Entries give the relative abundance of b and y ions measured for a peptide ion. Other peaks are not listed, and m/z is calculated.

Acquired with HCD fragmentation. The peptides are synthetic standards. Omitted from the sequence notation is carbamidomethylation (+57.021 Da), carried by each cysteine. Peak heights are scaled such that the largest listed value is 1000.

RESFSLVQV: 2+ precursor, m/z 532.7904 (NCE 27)
118.09 (70) "y1"
246.14 (300) "y2"
345.21 (40) "y3"
360.69 (40) "b6^2"
410.22 (140) "b7^2"
607.28 (150) "b5"
720.37 (980) "b6"
819.44 (1000) "b7"
947.49 (190) "b8"

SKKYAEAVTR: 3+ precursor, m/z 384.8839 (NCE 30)
175.12 (210) "y1"
188.12 (50) "y3^2"
216.13 (90) "b2"
223.64 (40) "y4^2"
254.15 (40) "b4^2"
276.17 (710) "y2"
288.16 (10) "y5^2"
289.67 (50) "b5^2"
344.23 (20) "b3"
354.19 (70) "b6^2"
375.24 (720) "y3"
389.71 (50) "b7^2"
446.27 (1000) "y4"
469.26 (140) "y8^2"
507.29 (50) "b4"
533.31 (60) "y9^2"
575.31 (290) "y5"
578.33 (80) "b5"
646.35 (190) "y6"
707.37 (60) "b6"
778.41 (50) "b7"
809.42 (170) "y7"
877.48 (10) "b8"
937.51 (20) "y8"

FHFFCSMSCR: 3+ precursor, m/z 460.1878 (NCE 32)
175.12 (190) "y1"
211.59 (30) "y3^2"
277.11 (10) "y4^2"
285.13 (400) "b2"
335.15 (120) "y2"
422.18 (1000) "y3"
432.20 (440) "b3"
553.22 (350) "y4"
579.27 (130) "b4"
640.25 (360) "y5"
739.30 (50) "b5"
800.28 (20) "y6"
826.33 (70) "b6"

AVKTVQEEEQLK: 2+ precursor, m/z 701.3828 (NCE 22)
147.11 (90) "y1"
171.11 (50) "b2"
260.20 (70) "y2"
299.21 (130) "b3"
388.26 (70) "y3"
400.26 (120) "b4"
499.32 (150) "b5"
517.30 (80) "y4"
571.79 (20) "b10^2"
616.33 (1000) "y10^2"
627.38 (80) "b6"
628.33 (40) "b11^2"
646.34 (90) "y5"
665.86 (70) "y11^2"
756.43 (60) "b7"
775.38 (150) "y6"
885.47 (70) "b8"
903.44 (270) "y7"
1002.51 (200) "y8"
1014.51 (40) "b9"
1103.56 (490) "y9"
1142.57 (60) "b10"
1231.65 (70) "y10"
1255.65 (80) "b11"

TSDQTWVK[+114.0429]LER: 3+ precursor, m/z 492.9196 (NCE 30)
175.12 (190) "y1"
189.09 (190) "b2"
304.11 (30) "b3"
304.16 (250) "y2"
330.20 (170) "y4^2"
379.73 (210) "y5^2"
417.25 (570) "y3"
432.17 (130) "b4"
472.77 (100) "y6^2"
523.29 (60) "y7^2"
533.22 (90) "b5"
587.32 (30) "y8^2"
644.84 (50) "y9^2"
659.38 (1000) "y4"
688.35 (50) "y10^2"
719.30 (50) "b6"
758.45 (650) "y5"
818.37 (20) "b7"
944.53 (310) "y6"
1045.58 (210) "y7"

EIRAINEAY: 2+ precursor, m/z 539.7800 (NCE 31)
182.08 (1000) "y1"
243.13 (20) "b2"
253.12 (270) "y2"
349.20 (40) "b6^2"
399.24 (70) "b3"
413.72 (110) "b7^2"
470.27 (40) "b4"
583.36 (140) "b5"
697.40 (290) "b6"
826.44 (790) "b7"
836.43 (30) "y7"
897.48 (450) "b8"

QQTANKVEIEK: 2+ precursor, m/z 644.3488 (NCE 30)
147.11 (690) "y1"
257.12 (410) "b2"
276.16 (540) "y2"
358.17 (50) "b3"
389.24 (360) "y3"
430.25 (30) "y7^2"
465.77 (40) "y8^2"
516.29 (250) "y9^2"
518.28 (370) "y4"
543.25 (30) "b5"
571.30 (190) "b10^2"
580.32 (120) "y10^2"
617.35 (310) "y5"
745.45 (200) "y6"
770.42 (40) "b7"
859.49 (420) "y7"
899.46 (100) "b8"
930.53 (370) "y8"
1012.54 (80) "b9"
1031.57 (1000) "y9"
1141.58 (90) "b10"